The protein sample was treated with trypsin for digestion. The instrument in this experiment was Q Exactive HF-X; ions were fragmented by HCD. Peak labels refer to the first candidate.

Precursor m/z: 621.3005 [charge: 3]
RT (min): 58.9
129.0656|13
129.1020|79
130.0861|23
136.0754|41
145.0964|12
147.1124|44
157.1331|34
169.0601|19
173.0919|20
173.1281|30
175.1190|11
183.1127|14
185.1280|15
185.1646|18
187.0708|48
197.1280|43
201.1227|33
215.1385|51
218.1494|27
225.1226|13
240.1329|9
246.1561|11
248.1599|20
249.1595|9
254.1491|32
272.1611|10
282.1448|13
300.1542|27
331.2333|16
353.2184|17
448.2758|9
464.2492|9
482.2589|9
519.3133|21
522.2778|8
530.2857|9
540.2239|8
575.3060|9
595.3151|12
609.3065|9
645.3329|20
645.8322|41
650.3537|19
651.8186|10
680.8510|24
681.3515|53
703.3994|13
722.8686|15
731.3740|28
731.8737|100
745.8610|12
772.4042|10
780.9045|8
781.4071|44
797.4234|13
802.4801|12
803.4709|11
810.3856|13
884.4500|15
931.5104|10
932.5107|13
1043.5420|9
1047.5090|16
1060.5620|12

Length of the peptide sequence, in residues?
16 residues long.

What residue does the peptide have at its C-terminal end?
That is lysine (K).

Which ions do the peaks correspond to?
129.1020  y1-H2O
130.0861  y1-NH3
136.0754  imm Y
147.1124  y1
215.1385  a2
225.1226  b2-H2O
248.1599  y2
254.1491  internal ATV-H2O
272.1611  internal ATV
448.2758  y4
519.3133  y5
540.2239  b5-H2O
650.3537  y6
745.8610  y13++
797.4234  y7
810.3856  y14++
884.4500  y8
1047.5090  y9

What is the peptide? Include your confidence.
EIEDAEKYSFMATVTK (firm, 99%)
Another precursor seems to contribute: EGIVTATEQEVKEDIAK, charge 3, m/z 620.66; its peaks: b2 187.0708, y2 218.1494, b3 300.1542, y3 331.2333, y5 575.3060, y6 703.3994, y8 931.5104